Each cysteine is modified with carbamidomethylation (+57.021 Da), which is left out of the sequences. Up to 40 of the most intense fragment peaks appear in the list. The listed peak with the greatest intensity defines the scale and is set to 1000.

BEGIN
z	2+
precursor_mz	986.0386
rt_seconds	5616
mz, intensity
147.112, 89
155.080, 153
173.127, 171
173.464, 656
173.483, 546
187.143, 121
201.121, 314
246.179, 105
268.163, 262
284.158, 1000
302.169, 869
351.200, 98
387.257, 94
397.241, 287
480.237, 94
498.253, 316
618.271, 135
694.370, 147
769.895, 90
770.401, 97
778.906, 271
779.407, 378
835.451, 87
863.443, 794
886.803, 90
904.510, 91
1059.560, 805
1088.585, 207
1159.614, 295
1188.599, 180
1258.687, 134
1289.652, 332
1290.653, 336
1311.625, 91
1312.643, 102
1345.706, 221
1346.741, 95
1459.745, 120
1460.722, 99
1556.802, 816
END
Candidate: SLTLPGLTEPVPLYEDVK (confidence 0.99)
Mods: none; Precursor error: +0.7 ppm; Intensity explained: 72%; Backbone bonds with an ion: 10 of 17; Observed mass: 1970.063 Da; Order not shown by the fragments: S1-L2, G6-L7, P10-V11, P12-D16
Explained peaks: {"147.112": "y1", "155.080": "int(PG)", "173.127": "a2", "201.121": "b2", "246.179": "y2", "268.163": "int(LPG)", "284.158": "b3-H2O", "302.169": "b3", "397.241": "b4-H2O", "498.253": "int(PGLTE)", "618.271": "int(PLYED)", "769.895": "y14-H2O 2+", "770.401": "y14-NH3 2+", "778.906": "y14 2+", "779.407": "y14 2+ M+1", "835.451": "y15 2+", "863.443": "y7", "1059.560": "y9", "1188.599": "y10", "1289.652": "y11", "1290.653": "y11 M+1", "1459.745": "y13", "1556.802": "y14"}

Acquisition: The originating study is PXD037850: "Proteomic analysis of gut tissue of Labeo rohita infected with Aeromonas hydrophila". The sample is from Labeo rohita. SDS lysis, FASP trypsin digestion, C18 tip cleanup; 1 ug peptides on Easy-nLC 1200 with Orbitrap Fusion, 120 min gradient, DDA, label-free quantification. Digestion was done with trypsin. These are HCD spectra acquired on Orbitrap Fusion.